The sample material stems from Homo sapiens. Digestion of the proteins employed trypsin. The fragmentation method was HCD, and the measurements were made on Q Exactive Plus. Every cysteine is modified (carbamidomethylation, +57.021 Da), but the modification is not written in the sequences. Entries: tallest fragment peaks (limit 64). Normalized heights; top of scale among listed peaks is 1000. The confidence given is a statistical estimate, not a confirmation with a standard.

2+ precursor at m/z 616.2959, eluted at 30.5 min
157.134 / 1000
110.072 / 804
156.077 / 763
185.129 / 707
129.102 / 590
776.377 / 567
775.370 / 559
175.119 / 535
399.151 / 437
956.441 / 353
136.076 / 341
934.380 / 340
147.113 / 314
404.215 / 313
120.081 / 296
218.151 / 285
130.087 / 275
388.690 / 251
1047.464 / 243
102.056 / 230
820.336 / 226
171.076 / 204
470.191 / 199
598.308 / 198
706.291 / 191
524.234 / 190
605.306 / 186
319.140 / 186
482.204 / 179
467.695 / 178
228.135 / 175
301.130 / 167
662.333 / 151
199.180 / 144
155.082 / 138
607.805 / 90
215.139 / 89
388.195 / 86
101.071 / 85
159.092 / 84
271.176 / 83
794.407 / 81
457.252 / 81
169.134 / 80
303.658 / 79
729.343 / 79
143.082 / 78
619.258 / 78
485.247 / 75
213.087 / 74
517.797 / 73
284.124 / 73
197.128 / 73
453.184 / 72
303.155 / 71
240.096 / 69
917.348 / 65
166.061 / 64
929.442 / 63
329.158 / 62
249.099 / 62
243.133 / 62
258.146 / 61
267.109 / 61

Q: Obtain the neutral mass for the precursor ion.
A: 1230.577 Da, where the mass equals 2 times (m/z − 1.00728).

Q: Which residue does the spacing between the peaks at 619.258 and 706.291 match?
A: A residue mass of 87.032, that of serine (S), matches the observed gap of 87.033.

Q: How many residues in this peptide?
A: 10 residues long.

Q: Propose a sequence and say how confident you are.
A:
  ALLNNSHYYH, 0.99

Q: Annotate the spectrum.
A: 157.134 -> a2, 110.072 -> immonium H, 156.077 -> y1, 185.129 -> b2, 136.076 -> immonium Y, 934.380 -> y7, 1047.464 -> y8, 820.336 -> y6, 706.291 -> y5, 524.234 -> y8++, 319.140 -> y2, 482.204 -> y3, 467.695 -> y7++, 301.130 -> y2-H2O, 619.258 -> y4, 453.184 -> internal NNSH, 917.348 -> y7-NH3

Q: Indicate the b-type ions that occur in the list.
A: b2.

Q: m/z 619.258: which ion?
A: m/z 619.258 represents y4, namely the last 4 residues (HYYH), charge 1+.

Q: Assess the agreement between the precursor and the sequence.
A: A theoretical m/z of 616.2964 puts the error at -0.7 ppm.